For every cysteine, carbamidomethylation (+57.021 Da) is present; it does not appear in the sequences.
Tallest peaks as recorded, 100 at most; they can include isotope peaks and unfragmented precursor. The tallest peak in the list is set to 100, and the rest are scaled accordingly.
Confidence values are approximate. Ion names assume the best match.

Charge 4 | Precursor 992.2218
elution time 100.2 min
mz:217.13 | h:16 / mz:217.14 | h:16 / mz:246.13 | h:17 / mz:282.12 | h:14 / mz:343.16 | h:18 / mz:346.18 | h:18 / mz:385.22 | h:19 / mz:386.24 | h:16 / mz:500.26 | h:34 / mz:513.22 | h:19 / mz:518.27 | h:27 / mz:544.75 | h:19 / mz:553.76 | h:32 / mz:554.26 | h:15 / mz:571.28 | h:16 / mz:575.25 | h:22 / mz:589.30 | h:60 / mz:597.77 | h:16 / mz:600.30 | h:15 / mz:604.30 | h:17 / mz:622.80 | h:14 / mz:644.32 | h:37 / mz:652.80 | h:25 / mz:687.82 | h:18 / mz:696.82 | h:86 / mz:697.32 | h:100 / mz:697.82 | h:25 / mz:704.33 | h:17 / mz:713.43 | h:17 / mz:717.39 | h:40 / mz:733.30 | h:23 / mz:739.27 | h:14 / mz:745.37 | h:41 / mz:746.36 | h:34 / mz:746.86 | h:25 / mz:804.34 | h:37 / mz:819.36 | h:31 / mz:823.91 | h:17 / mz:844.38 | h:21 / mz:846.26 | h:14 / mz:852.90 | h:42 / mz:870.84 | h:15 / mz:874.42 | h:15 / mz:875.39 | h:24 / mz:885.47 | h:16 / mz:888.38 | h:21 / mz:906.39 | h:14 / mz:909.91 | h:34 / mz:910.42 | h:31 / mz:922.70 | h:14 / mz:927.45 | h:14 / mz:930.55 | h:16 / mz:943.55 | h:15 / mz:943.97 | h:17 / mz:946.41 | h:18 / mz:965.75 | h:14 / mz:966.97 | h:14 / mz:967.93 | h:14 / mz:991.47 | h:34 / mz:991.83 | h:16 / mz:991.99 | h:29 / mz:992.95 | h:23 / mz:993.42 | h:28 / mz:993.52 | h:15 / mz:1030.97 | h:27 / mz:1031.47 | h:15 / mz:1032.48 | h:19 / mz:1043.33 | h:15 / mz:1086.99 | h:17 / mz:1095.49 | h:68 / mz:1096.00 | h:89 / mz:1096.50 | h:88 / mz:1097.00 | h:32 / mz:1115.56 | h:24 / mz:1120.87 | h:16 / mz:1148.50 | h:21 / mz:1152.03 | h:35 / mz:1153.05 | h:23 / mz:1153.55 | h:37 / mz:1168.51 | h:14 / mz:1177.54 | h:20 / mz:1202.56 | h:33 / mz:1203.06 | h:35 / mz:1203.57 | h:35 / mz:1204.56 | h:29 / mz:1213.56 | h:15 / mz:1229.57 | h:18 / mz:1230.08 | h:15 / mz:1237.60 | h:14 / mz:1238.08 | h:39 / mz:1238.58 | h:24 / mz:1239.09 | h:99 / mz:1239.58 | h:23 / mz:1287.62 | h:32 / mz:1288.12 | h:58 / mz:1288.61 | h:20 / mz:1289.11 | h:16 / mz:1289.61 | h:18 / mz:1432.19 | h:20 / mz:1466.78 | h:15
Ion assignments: 385.22 -> y3 +THK | 644.32 -> y5 +MQ | 745.37 -> y6 +T | 874.42 -> y7 +E | 1115.56 -> y9 +QL | 622.80 -> y10 2+ +E | 909.91 -> y14 2+ | 1030.97 -> y16 2+ +EL | 1095.49 -> y17 2+ +E | 1152.03 -> y18 2+ +L | 1202.56 -> y19 2+ +T | 1238.08 -> y20 2+ +A | 1287.62 -> y21 2+ +V | 346.18 -> b3 +MIT | 518.27 -> b5 +TA | 589.30 -> b6 +A | 704.33 -> b7 +D | 819.36 -> b8 +D | 906.39 -> b9 +S | 1086.99 -> y17-NH3 2+ | 1229.57 -> y20-NH3 2+ | 500.26 -> b5-H2O | 571.28 -> b6-H2O | 888.38 -> b9-H2O | 217.14 -> a2 | 1031.47 -> y16 2+ isotope | 1096.00 -> y17 2+ isotope | 1096.50 -> y17 2+ 2nd isotope | 1097.00 -> y17 2+ 3rd isotope | 1203.06 -> y19 2+ isotope | 1203.57 -> y19 2+ 2nd isotope | 1238.58 -> y20 2+ isotope | 1288.12 -> y21 2+ isotope
Peptide call: MITTAADDSSLSQAVATLEELDWCLEQLETMQTHK (99%)
Modified residues: only the fixed ones; Formula: C167H269N43O62S3; Precursor mass error: +5.1 ppm; Backbone bonds with an ion: 19 of 34; Measured neutral mass: 3964.858 Da; Order taken from the database: M1-T3, T4-A5, S10-A14, E20-L21, D22-L25, Q27-L28, M31-Q32, T33-K35

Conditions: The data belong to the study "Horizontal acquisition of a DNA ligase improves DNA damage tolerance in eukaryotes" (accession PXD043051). The sample was sourced from Adineta vaga. Sample conditions: material: whole animal soluble protein extract. Protease for the digest: trypsin. Recorded on timsTOF Pro.